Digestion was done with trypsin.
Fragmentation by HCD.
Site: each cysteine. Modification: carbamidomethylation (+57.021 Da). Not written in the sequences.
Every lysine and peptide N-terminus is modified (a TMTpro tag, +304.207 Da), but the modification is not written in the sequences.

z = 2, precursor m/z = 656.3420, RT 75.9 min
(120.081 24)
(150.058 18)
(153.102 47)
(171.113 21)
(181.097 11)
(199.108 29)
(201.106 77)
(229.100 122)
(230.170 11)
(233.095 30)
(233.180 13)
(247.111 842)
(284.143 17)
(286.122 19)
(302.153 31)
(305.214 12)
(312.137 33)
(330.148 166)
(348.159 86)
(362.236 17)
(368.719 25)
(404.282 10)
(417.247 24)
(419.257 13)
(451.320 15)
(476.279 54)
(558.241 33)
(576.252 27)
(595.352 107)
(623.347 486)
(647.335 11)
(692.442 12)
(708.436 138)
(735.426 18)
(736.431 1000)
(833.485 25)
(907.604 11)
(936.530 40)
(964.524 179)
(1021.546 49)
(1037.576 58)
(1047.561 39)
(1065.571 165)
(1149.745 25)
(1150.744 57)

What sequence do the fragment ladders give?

Precursor (2+) at m/z 656.3420: neutral mass 1310.669 Da.

The y ions, taken from the C-terminus, build up from water plus a proton (19.018):
y1 150.058: +131.040 = M
y2 247.111: +97.053 = P
y3 348.159: +101.048 = T
y5 576.252: +228.093 = tentatively D + L/I, or E + V, or M + P, or N + N, order unknown
From the final y ion to the whole peptide (MH+): 735.42 = a gap, left open

Series: b; read from: N-terminus; start: a proton (1.007):
b1 362.236: +361.229 = G with the terminal +304.21
b2 419.257: +57.021 = G
b3 476.279: +57.022 = G
b4 623.347: +147.068 = F
b5 736.431: +113.084 = L/I
b6 833.485: +97.054 = P
b7 964.524: +131.039 = M
b8 1065.571: +101.047 = T
Delta mass, final b ion to full peptide (MH+ minus water): 228.10 = tentatively D + L/I, or E + V, or M + P, or N + N, order unknown

With a calculated mass of 1310.669 Da, GGGFLPMTPM is the matched peptide. Caveat: nothing in these steps tells L from I.

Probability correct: 99%
What each peak is:
120.081  Imm-F
150.058  y1
171.113  int(TP-CO)
181.097  int(TP-H2O)
199.108  int(TP)
229.100  y2-H2O
233.095  int(MT)
247.111  y2
305.214  intact tag
330.148  y3-H2O
348.159  y3
362.236  b1
419.257  b2
476.279  b3
558.241  y5-H2O
576.252  y5
595.352  a4
623.347  b4
647.335  precursor-H2O^2
708.436  a5
736.431  b5
833.485  b6
936.530  a7
964.524  b7
1037.576  a8
1047.561  b8-H2O
1065.571  b8